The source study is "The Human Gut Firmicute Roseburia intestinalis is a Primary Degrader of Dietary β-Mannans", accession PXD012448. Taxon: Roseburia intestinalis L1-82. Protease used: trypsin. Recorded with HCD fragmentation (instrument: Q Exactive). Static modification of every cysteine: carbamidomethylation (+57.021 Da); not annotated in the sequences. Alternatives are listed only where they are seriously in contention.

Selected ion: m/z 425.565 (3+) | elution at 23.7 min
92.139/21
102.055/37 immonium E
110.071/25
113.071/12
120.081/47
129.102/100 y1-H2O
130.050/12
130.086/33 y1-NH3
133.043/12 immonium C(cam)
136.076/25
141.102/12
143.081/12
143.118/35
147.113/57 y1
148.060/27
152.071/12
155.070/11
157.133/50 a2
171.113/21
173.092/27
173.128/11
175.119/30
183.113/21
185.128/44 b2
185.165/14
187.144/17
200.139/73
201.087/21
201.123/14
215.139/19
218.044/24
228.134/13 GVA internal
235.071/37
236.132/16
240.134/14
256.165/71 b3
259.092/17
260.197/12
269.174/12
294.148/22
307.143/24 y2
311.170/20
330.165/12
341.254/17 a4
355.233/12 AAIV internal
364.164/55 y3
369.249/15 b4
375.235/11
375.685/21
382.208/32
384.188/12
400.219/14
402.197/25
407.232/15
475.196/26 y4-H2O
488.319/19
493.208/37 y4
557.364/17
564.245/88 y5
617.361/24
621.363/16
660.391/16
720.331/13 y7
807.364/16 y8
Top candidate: IAAIVSGVAEGCK
How sure: very strong, 99%
Modifications: only the fixed ones; Elemental formula: C54H95N15O18S; Precursor neutral mass: 1273.673 Da